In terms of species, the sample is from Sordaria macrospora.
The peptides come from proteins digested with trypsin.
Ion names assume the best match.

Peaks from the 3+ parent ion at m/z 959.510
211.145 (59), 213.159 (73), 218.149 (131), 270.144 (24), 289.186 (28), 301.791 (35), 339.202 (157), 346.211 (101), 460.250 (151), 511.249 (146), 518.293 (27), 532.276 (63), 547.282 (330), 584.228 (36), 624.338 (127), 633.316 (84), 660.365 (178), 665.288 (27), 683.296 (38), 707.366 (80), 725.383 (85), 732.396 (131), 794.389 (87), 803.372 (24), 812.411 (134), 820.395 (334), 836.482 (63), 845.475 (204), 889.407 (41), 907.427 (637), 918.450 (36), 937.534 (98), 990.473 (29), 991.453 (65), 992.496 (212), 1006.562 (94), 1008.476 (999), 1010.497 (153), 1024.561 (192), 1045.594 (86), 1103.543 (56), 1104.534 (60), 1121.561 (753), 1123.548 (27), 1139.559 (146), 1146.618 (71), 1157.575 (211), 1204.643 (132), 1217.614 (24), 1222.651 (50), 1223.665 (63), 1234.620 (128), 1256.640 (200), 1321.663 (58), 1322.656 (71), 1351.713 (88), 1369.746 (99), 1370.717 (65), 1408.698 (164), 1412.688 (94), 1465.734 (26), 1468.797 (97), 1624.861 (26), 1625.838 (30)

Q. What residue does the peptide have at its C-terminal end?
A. Lysine [K].

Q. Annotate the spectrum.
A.
218.149 → y2
289.186 → y3
346.211 → y4
460.250 → y5
547.282 → y6
660.365 → y7
820.395 → y8
907.427 → y9
1008.476 → y10
1121.561 → y11
1321.663 → y13
1408.698 → y14
213.159 → b2
836.482 → b8
937.534 → b9
1024.561 → b10
1222.651 → b12
1369.746 → b13
1468.797 → b14
803.372 → y8-NH3
889.407 → y9-H2O
990.473 → y10-H2O
991.453 → y10-NH3
1103.543 → y11-H2O
1104.534 → y11-NH3
1217.614 → y12-NH3
918.450 → y18-NH3++
1006.562 → b10-H2O
1204.643 → b12-H2O
1351.713 → b13-H2O
1624.861 → b16-H2O
1625.838 → b16-NH3
211.145 → int PL
339.202 → int PLQ
511.249 → int PLQGD
532.276 → int PTFVS
624.338 → int PLQGDI
1322.656 → y13 isotope

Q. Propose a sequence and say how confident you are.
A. IVPLQGDITSPTFVSSLLTSC(+57.02)LSNGAAK
Match confidence: 0.99

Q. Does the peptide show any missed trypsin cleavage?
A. No missed sites.

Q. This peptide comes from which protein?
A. NAD-dependent epimerase/dehydratase domain-containing protein (SMACR_09186, A0A8S8ZFX3), residues 65 to 92.

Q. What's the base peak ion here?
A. The identity of the m/z 1008.476 peak is y10: the last 10 residues (TSCLSNGAAK), charge 1+.